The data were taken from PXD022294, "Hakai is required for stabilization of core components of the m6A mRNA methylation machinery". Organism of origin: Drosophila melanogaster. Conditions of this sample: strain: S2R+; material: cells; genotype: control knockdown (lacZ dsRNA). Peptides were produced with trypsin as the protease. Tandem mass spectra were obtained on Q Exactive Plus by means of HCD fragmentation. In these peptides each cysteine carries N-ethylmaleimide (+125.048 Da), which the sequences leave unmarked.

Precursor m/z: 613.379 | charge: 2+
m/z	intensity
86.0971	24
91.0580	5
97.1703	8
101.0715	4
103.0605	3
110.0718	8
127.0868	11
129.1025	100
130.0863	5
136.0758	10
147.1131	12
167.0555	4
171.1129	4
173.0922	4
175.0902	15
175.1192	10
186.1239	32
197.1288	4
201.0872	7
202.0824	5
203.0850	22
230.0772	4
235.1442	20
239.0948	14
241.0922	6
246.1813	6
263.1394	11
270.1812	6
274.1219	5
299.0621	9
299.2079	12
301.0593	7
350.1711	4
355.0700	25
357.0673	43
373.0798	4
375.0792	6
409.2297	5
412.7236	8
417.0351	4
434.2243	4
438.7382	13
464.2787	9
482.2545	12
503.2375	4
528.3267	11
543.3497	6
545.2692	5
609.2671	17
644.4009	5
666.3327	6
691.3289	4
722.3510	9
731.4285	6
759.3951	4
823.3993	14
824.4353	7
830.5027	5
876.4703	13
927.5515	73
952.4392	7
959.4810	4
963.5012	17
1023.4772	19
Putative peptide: LGKPVSTPTVVK
Conf.: very strong, 99%
Modified residues: none
Formula: C56H100N14O16
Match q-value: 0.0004
Precursor neutral mass: 1224.743 Da
Order not fixed by the main ion series: L1-G2, P8-V10
Peak identities: 129.1025 [y1-H2O], 927.5515 [y9], 86.0971 [immonium L/I], 299.2079 [b3], 147.1131 [y1], 528.3267 [y10++], 464.2787 [y9++], 543.3497 [y5], 731.4285 [y7], 246.1813 [y2], 830.5027 [y8], 130.0863 [y1-NH3], 644.4009 [y6], 171.1129 [b2]
Probable co-eluting peptide: AMAETIAM(ox)ESR, 2+, precursor 613.28. Ions: 175.1192 [y1], 203.0850 [b2], 274.1219 [b3], 609.2671 [y5], 722.3510 [y6], 823.3993 [y7], 952.4392 [y8], 1023.4772 [y9]